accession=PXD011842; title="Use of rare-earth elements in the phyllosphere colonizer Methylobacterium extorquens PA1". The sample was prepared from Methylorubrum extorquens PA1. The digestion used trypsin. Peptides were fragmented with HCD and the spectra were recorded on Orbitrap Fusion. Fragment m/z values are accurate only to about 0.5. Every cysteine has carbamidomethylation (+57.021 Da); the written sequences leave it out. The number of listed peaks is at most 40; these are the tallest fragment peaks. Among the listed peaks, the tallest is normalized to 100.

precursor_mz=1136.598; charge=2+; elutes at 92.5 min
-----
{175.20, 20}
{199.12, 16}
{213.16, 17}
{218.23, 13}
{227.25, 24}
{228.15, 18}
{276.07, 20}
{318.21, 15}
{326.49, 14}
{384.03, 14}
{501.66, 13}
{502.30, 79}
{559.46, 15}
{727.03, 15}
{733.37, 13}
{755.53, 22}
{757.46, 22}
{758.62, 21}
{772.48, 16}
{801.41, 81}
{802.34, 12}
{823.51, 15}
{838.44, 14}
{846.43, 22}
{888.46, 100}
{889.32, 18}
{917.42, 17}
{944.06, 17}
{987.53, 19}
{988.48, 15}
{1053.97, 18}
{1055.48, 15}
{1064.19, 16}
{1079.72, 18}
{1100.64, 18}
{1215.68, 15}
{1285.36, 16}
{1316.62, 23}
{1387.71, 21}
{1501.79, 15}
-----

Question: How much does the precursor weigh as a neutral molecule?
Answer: The value is 2271.181 Da, the product of (m/z − 1.00728) and 2.

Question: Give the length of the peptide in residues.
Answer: The peptide has 21 residues.

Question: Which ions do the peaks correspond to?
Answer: 175.20 (y1 +R); 276.07 (y2 +T); 502.30 (y4 +PE); 801.41 (y7 +PSD); 888.46 (y8 +S); 987.53 (y9 +V); 1100.64 (y10 +L); 1215.68 (y11 +D); 1316.62 (y12 +T); 1387.71 (y13 +A); 227.25 (b2 +LL); 772.48 (b7); 755.53 (b7-NH3); 199.12 (a2); 802.34 (y7 13C); 889.32 (y8 13C); 988.48 (y9 13C)

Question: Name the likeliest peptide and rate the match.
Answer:
1. LLVFANNLATDLVSPSDPETR 99%

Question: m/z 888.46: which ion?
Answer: Ion y8 is the peak at m/z 888.46: the last 8 residues (SPSDPETR), charge 1+.

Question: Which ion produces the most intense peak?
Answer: m/z 888.46 is due to y8, that is, the last 8 residues (SPSDPETR), charge 1+.